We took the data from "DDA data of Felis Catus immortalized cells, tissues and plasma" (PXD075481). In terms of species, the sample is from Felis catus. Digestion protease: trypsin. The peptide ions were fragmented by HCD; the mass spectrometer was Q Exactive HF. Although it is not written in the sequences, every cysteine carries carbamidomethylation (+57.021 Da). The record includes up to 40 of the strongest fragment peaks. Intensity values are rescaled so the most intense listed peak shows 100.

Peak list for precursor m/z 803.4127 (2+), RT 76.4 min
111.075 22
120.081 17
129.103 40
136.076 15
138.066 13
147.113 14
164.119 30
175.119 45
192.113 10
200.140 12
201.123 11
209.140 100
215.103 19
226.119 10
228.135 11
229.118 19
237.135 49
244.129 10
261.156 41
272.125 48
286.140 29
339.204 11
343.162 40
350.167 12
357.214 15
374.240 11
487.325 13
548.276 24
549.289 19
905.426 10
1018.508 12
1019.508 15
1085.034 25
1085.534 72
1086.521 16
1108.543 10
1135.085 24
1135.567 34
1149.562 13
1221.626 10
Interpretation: VDGLLTCCSILINK
Est. probability: 99%
Formula: C68H120N18O22S2; Calculated mass: 1604.8266 Da; Precursor mass error: -9.8 ppm; Matched intensity: 27%; Backbone bonds with an ion: 8 of 13; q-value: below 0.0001; Taxon: Felis catus; Observed mass: 1604.811 Da
Peak identities: y1-H2O at 129.10; y1 at 147.11; b2 at 215.10; a3 at 244.13; y2 at 261.16; b3 at 272.13; int DGL at 286.14; y3-NH3 at 357.21; y3 at 374.24; y4 at 487.33; y9 at 1108.54; y10 at 1221.63